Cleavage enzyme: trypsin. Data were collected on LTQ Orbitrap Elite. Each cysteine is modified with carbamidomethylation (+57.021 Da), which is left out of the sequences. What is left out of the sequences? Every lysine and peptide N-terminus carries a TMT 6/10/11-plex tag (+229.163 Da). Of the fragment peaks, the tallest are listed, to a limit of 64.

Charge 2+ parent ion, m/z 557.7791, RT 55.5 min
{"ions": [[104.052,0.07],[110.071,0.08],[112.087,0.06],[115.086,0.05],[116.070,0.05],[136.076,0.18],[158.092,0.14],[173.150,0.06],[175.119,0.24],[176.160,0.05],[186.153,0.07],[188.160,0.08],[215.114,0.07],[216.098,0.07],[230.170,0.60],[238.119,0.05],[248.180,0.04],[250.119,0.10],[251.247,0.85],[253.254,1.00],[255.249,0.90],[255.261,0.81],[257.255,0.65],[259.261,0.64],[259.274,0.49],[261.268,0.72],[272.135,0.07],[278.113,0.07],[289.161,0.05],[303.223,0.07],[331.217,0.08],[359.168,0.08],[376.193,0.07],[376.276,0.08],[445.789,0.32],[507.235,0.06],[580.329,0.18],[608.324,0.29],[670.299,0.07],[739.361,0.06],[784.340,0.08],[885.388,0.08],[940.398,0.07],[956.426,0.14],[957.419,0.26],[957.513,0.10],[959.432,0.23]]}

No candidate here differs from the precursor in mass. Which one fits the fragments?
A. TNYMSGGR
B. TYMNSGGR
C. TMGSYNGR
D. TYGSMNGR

Answer: A
Looking at matched b and y ions, we get 9 for A, 6 for B, 3 for C and 3 for D.

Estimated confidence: confident
Fragment matches: 175.119 y(1) | 289.161 y(3) | 376.193 y(4) | 507.235 y(5) | 670.299 y(6) | 784.340 y(7) | 331.217 b(1) | 608.324 b(3) | 739.361 b(4) | 158.092 y(1)-17 | 215.114 y(2)-17 | 272.135 y(3)-17 | 359.168 y(4)-17 | 303.223 a(1) | 580.329 a(3) | 104.052 M immonium | 112.087 R-17 immonium | 136.076 Y immonium | 230.170 tag ion